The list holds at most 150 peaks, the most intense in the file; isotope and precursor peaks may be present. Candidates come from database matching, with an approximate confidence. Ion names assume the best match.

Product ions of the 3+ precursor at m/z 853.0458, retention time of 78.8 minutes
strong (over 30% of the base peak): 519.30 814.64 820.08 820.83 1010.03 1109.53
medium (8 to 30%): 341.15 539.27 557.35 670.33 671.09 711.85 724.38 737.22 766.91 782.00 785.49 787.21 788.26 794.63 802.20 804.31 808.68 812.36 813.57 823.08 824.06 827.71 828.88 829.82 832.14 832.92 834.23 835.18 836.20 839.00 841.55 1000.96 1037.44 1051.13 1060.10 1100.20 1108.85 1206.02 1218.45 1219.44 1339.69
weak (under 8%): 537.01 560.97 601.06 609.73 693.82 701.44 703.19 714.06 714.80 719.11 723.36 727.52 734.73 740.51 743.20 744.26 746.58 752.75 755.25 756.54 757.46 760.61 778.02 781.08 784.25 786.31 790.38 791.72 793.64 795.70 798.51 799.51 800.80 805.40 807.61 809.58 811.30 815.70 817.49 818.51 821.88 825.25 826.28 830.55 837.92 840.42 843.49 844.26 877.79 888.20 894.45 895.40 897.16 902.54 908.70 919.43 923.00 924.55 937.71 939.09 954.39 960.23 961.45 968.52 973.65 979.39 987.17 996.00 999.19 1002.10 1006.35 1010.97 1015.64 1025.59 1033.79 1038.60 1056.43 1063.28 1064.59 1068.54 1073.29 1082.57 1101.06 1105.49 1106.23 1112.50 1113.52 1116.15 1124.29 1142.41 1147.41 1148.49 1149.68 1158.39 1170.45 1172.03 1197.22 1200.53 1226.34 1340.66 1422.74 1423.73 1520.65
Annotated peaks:
m/z 557.35: y5
m/z 724.38: y6 +S[Phospho]
m/z 811.30: y7 +S
m/z 1037.44: y9 +PE
m/z 519.30: y9++
m/z 1218.45: y10 +T[Phospho]
m/z 766.91: y13++ +SNL
m/z 832.14: y14++ +M
m/z 1010.03: y17++ +PEE
m/z 1108.85: y19++ +PT
m/z 341.15: b3 +LQV
m/z 539.27: b5 +PT
m/z 894.45: b8 +PEE
m/z 1025.59: b9 +M
m/z 1112.50: b10 +S
m/z 1339.69: b12 +NL
m/z 670.33: b12++
m/z 1520.65: b13 +T[Phospho]
m/z 1206.02: b21++
m/z 1422.74: b13-H3PO4
m/z 711.85: b13-H3PO4++
m/z 1060.10: y19-H3PO4++ or y18++
m/z 820.08: precursor-H3PO4+++
m/z 1038.60: y9 M+1
m/z 1113.52: b10 M+1
m/z 1340.66: b12 M+1
m/z 1423.73: b13-H3PO4 M+1
Likeliest peptide: LQVPTPEEMSNLT[Phospho]PESS[Phospho]PELAK
Conf.: highly likely
Competing matches: LQVPTPEEMSNLT[Phospho]PES[Phospho]SPELAK (less likely)
Elemental formula: C103H171N25O44P2S; Error: +1.9 ppm; Intensity explained: 29%; Bonds covered: 11 of 21; From protein: Serine/threonine-protein kinase BRSK2 (Brsk2, Q69Z98); Location: 498-519

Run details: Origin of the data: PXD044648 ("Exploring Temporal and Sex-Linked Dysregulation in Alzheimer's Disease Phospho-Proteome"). The sample material stems from Mus musculus. Sample conditions: material: hippocampus; time: 9 months of age; extract: TiO2-enriched phosphopeptides. The peptides come from proteins digested with trypsin. Instrument used: LTQ Orbitrap Elite. Fragmentation used: CID. MS2 resolution: low (0.5 m/z tolerance).